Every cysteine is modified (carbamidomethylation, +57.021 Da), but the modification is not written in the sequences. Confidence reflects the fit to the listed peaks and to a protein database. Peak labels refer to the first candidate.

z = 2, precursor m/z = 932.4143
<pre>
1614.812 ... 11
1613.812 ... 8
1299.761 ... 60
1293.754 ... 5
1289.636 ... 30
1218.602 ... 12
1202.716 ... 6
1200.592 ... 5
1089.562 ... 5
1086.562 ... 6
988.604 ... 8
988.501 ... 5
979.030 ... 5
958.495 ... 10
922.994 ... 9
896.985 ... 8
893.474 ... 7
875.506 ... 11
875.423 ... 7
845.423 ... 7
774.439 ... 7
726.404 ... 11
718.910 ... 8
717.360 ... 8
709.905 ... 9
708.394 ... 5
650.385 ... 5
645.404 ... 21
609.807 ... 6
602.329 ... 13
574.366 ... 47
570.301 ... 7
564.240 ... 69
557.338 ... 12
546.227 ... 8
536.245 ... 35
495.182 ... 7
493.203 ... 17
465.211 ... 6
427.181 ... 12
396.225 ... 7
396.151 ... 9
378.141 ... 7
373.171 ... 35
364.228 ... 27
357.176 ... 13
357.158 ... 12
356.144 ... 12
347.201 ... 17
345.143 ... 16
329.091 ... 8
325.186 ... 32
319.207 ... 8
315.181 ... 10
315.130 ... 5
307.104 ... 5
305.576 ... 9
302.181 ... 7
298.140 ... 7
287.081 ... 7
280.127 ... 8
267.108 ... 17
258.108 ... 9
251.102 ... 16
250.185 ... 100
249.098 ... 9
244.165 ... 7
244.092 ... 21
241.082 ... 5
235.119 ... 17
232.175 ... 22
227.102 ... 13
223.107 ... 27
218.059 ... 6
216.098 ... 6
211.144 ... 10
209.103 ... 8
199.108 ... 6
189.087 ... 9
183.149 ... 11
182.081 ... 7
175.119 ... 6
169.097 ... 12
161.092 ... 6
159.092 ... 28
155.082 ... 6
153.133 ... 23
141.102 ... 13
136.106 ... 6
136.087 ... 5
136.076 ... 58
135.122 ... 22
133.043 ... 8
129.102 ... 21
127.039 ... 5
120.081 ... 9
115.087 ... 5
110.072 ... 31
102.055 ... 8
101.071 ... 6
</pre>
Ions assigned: 182.081 is y1, 345.143 is y2, 189.087 is b2, 602.329 is b5, 717.360 is b6, 845.423 is b7, 958.495 is b8, 1086.562 is b9, 357.158 is b3-H2O, 161.092 is a2, 101.071 is imm(Q), 102.055 is imm(E), 133.043 is imm(C(cam)), 136.076 is imm(Y), 159.092 is imm(W)
Top candidate: TSWKVDQLQEGCSYY (highly likely)
Modifications: only the fixed ones
Calculated monoisotopic mass: 1862.8145 Da
Cleavages seen: 8 of 14
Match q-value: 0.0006
Protein match: Titin (Ttn, A2ASS6)
Location: 23797-23811
Measured neutral mass: 1862.814 Da

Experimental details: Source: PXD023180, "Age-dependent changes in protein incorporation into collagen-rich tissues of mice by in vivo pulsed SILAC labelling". Derived from Mus musculus. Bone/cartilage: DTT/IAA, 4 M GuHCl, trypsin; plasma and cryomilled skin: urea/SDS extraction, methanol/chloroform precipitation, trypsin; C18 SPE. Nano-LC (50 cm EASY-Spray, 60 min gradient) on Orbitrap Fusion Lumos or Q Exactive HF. The sample: treatment: pulsed SILAC heavy lysine diet. Protein cleavage by trypsin. Ion dissociation was performed by HCD.